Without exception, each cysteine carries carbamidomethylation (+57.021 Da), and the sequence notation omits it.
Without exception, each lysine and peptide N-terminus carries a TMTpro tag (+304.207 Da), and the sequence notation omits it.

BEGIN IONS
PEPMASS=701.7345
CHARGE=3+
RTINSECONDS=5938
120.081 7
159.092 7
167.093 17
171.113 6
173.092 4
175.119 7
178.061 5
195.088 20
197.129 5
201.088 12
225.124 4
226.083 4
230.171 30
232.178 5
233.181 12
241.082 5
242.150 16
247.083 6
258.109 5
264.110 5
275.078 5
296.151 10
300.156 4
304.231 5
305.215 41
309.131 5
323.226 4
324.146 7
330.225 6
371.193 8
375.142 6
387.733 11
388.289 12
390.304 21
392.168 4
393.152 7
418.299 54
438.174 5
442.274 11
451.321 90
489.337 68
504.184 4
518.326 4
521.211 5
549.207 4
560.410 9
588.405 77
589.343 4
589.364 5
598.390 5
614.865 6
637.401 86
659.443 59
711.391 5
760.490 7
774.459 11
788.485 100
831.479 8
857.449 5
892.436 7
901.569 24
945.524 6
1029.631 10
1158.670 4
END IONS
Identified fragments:
y1 +K: 451.32
y2 +W: 637.40
y3 +H: 774.46
y3²⁺: 387.73
y4 +G: 831.48
y5 +N: 945.52
b1 +L: 418.30
b2 +A: 489.34
b3 +V: 588.41
b4 +A: 659.44
b5 +E: 788.49
b6 +L: 901.57
b7 +Q: 1029.63
b8 +E: 1158.67
a1: 390.30
a3: 560.41
a5: 760.49
internal GH-CO: 167.09
internal AV: 171.11
internal AE-CO: 173.09
internal GH: 195.09
internal AE: 201.09
internal LQ: 242.15
internal QE: 258.11
internal HW-CO: 296.15
internal VAE: 300.16
internal NGH: 309.13
internal HW: 324.15
internal ELQ: 371.19
internal ENGH: 438.17
imm W: 159.09
intact tag: 305.22
Plausible peptides: {"LAVAELQENGHWK": "99%"}
Formula: C83[13C]14H153N21[15N]4O26 | Monoisotopic mass: 2102.1770 Da | Explained intensity: 79% | Backbone bonds with an ion: 12 of 12 | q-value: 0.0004 | Neutral mass: 2102.182 Da | Residues whose order the peaks leave open: none

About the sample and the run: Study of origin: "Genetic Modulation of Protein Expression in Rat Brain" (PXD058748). Taxon: Rattus norvegicus. Conditions of this sample: material: whole brain. Peptides were generated by digestion with trypsin. Spectra from Orbitrap Fusion, fragmentation method HCD.